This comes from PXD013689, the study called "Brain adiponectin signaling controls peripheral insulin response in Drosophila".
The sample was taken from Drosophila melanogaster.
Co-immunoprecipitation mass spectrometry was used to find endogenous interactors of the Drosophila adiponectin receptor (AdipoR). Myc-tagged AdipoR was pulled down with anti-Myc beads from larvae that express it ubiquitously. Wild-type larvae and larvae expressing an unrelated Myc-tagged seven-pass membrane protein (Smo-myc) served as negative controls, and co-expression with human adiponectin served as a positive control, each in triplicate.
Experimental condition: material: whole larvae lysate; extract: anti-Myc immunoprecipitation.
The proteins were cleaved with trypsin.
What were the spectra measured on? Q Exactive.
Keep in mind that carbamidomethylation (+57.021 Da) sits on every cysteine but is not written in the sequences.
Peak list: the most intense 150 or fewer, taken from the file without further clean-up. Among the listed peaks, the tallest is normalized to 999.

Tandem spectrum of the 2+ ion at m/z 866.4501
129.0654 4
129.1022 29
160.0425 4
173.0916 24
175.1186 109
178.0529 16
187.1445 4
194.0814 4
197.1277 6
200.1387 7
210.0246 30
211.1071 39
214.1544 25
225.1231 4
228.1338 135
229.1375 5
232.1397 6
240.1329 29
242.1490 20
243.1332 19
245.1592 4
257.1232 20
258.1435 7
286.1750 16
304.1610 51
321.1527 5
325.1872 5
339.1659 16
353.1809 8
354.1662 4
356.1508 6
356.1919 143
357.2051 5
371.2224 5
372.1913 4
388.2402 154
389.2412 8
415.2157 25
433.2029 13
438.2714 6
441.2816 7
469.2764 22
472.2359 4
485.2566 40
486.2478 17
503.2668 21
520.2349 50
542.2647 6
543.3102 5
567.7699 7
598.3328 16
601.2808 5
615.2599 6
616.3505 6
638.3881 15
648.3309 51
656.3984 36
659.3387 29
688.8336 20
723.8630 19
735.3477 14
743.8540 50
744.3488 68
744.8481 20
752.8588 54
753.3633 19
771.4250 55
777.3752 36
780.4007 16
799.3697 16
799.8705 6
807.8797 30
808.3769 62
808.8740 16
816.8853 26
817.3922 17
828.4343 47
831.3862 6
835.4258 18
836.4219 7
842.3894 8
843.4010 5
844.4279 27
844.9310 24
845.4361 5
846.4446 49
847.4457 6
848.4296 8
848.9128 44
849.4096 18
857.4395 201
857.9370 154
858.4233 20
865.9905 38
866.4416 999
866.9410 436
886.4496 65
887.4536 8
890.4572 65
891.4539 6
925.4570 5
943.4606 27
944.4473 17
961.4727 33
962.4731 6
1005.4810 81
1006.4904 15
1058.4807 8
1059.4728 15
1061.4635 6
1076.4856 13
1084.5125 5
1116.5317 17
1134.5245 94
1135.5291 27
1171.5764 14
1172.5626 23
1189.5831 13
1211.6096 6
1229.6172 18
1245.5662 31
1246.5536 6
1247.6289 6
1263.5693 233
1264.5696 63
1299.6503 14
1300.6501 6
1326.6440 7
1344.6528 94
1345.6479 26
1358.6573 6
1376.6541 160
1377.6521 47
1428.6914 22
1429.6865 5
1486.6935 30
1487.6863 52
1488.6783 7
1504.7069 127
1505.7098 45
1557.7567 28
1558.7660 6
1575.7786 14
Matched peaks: y1 +R 175.1186, y3 +GR 388.2402, y4 +N(deam) 503.2668, y5 +L 616.3505, y7 +TE 846.4446, y8 +D 961.4727, y9 +D 1076.4856, y10 +L 1189.5831, y11(2+) +K 659.3387, y12(2+) +E 723.8630, y13(2+) +I 780.4007, b2 +TA 173.0916, b3 +I 286.1750, b4 +E 415.2157, b5 +K 543.3102, b6 +L 656.3984, b7 +D 771.4250, b8 +D 886.4496, b10 +TE 1116.5317, b11 +L 1229.6172, b12 +N(deam) 1344.6528, b14 +GR 1557.7567, y4-NH3 486.2478, y7-H2O 828.4343, y8-H2O 943.4606, y8-NH3 944.4473, y8-H2O(2+) 472.2359, y9-H2O 1058.4807, y9-NH3 1059.4728, y10-H2O 1171.5764, y10-NH3 1172.5626, y11-H2O 1299.6503, y12-H2O 1428.6914, b6-H2O 638.3881, b9-H2O(2+) 485.2566, b11-H2O 1211.6096, b12-H2O 1326.6440, precursor-H2O(2+) 857.4395, precursor(2+) 866.4416, y3 isotope 389.2412, y7 isotope 847.4457, precursor-H2O(2+) isotope 857.9370, precursor(2+) isotope 866.9410, b8 isotope 887.4536, y8 isotope 962.4731, y11-H2O isotope 1300.6501, b12 isotope 1345.6479, y12-H2O isotope 1429.6865, b14 isotope 1558.7660
Candidates, best first:
#1 TAIEKLDDTELN(deam)GRR [99%]
Modified residues: deamidation on N12; Calculated mass: 1730.8799 Da; Mass error: +3.3 ppm; Intensity explained: 53%; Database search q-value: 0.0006; Taxon: Drosophila melanogaster